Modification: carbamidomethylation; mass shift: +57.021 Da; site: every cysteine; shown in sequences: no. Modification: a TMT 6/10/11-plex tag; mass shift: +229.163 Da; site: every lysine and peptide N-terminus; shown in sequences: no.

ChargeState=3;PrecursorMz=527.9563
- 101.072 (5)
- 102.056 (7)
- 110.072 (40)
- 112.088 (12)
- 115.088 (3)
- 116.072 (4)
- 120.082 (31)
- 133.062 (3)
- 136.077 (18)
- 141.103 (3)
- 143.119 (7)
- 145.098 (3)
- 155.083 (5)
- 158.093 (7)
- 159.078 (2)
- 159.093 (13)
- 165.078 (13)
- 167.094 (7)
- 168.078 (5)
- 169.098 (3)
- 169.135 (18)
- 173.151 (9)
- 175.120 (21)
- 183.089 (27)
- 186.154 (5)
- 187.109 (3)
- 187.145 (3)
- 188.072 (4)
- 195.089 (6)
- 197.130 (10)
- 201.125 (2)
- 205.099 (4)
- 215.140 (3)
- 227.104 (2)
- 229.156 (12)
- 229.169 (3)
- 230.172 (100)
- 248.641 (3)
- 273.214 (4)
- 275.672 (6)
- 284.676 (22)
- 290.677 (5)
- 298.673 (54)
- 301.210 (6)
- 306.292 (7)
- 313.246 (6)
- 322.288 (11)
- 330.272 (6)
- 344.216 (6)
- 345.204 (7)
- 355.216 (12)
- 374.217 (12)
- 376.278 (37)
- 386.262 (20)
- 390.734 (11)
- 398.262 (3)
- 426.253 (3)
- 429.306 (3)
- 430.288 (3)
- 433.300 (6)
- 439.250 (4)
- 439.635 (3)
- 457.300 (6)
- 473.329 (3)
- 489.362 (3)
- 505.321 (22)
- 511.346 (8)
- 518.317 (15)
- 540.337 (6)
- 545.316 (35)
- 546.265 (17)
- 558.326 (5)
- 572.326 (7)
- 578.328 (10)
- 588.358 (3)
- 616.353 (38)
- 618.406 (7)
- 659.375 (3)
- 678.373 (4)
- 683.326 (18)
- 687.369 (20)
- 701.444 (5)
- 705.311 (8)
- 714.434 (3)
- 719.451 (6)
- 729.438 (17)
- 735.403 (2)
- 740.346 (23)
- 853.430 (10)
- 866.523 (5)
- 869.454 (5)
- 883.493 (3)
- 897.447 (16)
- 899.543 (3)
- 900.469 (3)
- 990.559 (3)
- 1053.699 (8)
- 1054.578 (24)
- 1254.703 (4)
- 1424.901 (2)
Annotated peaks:
mz,ion
175.120,y1
374.217,y3
546.265,y5
683.326,y6
740.346,y7
853.430,y8
430.288,b2
545.316,b3
616.353,b4
729.438,b5
899.543,b7
158.093,y1-NH3
588.358,a4
701.444,a5
101.072,imm Q
110.072,imm H
112.088,imm R-NH3
230.172,tag ion
Candidate peptides: {"SLDAILGHGDQAR": "firm"}
Modifications: only the fixed ones
Elemental formula: C64[13C]4H113N20[15N]O22
Mass error: -0.2 ppm
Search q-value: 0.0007
Order not fixed by the main ion series: S1-L2, G9-D10, Q11-A12

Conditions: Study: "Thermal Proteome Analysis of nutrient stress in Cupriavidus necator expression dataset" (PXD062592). The sample comes from Cupriavidus necator H16. Recorded for this sample: strain: H16; material: cells. Proteolysis was carried out with trypsin. Measurements were performed with Q Exactive as the instrument. The peak lists were processed by MaxQuant, which moves fragments of known charge to their 1+ m/z.